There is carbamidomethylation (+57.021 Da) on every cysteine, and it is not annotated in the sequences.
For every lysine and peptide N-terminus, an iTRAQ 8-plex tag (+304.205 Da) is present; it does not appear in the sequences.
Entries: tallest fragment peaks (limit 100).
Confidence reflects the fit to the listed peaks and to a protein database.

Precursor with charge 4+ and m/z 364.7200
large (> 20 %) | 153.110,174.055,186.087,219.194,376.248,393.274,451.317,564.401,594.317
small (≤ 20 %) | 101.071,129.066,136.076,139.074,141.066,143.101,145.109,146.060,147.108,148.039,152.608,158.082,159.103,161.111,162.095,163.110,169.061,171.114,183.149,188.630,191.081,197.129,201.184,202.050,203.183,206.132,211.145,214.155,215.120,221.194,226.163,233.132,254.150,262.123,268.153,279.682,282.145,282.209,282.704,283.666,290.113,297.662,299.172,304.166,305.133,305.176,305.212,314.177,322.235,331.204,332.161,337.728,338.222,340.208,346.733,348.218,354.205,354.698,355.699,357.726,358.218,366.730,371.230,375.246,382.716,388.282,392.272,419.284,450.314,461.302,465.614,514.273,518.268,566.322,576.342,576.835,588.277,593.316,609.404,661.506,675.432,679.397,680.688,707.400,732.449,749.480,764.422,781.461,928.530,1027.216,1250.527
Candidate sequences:
1. MIGTGQLK | 0.75
2. another sequence or form | 0.25
Neutral mass: 1454.851 Da
Assignments: 451.317 is y1+ | 564.401 is y2+ | 305.212 is cleaved tag | 749.480 is y4+ | 707.400 is b4+ | 282.704 is y2++ | 366.730 is y4-NH3++ | 764.422 is b5+ | 101.071 is imm Q | 299.172 is internal-GQL | 226.163 is y1++ | 338.222 is y3-NH3++ | 732.449 is y4-NH3+ | 375.246 is y4++ | 675.432 is y3-NH3+ | 346.733 is y3++

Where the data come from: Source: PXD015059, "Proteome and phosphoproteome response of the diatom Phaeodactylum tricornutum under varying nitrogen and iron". The sample under study is from Phaeodactylum tricornutum. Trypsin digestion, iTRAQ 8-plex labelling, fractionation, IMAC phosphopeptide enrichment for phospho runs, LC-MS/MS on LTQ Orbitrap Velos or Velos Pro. Conditions of this sample: material: cells. Digestion was done with trypsin. For these measurements the instrument was LTQ Orbitrap Velos.